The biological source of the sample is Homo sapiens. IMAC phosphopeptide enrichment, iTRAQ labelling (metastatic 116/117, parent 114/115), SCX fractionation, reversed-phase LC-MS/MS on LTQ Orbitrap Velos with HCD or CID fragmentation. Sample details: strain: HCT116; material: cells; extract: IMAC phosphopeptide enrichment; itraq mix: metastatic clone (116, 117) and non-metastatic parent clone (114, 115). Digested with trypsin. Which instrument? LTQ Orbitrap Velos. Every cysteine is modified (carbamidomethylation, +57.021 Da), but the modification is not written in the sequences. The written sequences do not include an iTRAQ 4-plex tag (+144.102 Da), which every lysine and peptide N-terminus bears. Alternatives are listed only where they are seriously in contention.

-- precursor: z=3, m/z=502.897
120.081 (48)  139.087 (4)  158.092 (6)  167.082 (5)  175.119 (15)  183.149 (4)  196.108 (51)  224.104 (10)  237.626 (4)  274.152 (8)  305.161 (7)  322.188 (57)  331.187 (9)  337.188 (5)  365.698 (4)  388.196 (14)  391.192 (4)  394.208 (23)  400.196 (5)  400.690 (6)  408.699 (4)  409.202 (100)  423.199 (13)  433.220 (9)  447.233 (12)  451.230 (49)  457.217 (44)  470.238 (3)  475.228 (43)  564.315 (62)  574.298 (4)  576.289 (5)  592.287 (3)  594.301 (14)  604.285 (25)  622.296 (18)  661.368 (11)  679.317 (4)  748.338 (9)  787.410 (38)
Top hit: ENSFGS(+79.97)PLEFR [99%]
Chemical formula: C61[13C]3H96N16[15N]O23P; Matched intensity: 70%; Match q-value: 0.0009; Protein: Serine/arginine repetitive matrix protein 2 (SRRM2, Q9UQ35); Observed mass: 1505.669 Da; Residues whose order the peaks leave open: none
Interpreted peaks: 564.32 = y4, 322.19 = y2, 451.23 = y3, 120.08 = F immonium, 457.22 = b3-H2O, 475.23 = b3, 787.41 = y7-H3PO4, 604.29 = b4-H2O, 394.21 = y7-H3PO4^2+, 622.30 = b4, 175.12 = y1, 594.30 = a4, 388.20 = b2, 447.23 = a3, 661.37 = y5, 433.22 = y3-H2O, 331.19 = y5^2+, 748.34 = b6-H3PO4, 274.15 = b1, 305.16 = y2-NH3, 158.09 = y1-NH3, 365.70 = y6-H3PO4^2+, 679.32 = b5, 470.24 = precursor-H3PO4^3+